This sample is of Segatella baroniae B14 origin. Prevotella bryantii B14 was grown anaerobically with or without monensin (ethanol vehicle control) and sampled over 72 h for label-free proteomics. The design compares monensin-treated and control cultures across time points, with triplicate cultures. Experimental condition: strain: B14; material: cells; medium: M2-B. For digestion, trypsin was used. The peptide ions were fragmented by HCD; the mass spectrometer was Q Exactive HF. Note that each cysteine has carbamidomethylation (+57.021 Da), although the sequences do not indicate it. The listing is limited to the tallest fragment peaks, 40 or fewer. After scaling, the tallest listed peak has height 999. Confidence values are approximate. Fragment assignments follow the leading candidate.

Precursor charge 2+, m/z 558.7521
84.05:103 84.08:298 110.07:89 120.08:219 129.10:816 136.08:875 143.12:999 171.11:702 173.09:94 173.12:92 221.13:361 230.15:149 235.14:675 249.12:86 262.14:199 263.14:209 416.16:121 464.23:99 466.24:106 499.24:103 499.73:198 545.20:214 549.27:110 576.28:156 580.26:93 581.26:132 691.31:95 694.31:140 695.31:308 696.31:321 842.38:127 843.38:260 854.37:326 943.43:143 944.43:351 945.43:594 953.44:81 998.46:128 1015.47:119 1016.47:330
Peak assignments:
576.28 y(4)
691.31 y(5)
854.37 y(6)
953.44 y(7)
263.14 b(2)
129.10 y(1)-H2O
235.14 a(2)
416.16 YDH internal
545.20 YDHE internal
84.05 Imm-E-H2O
84.08 Imm-K-NH3
110.07 Imm-H
136.08 Imm-Y
Proposed peptide: YVYDHEYK
How sure: 99%
Modified residues: none | Formula: C53H69N11O16 | Calculated mass: 1115.4924 Da | Precursor error: -2.4 ppm | Cleavages seen: 4 of 7 | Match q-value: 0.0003 | Protein: Peptidyl-dipeptidase Dcp (dcp, D8DSV3) | Residues: 121-128 | Species: Segatella baroniae | Residues whose order the peaks leave open: H5-K8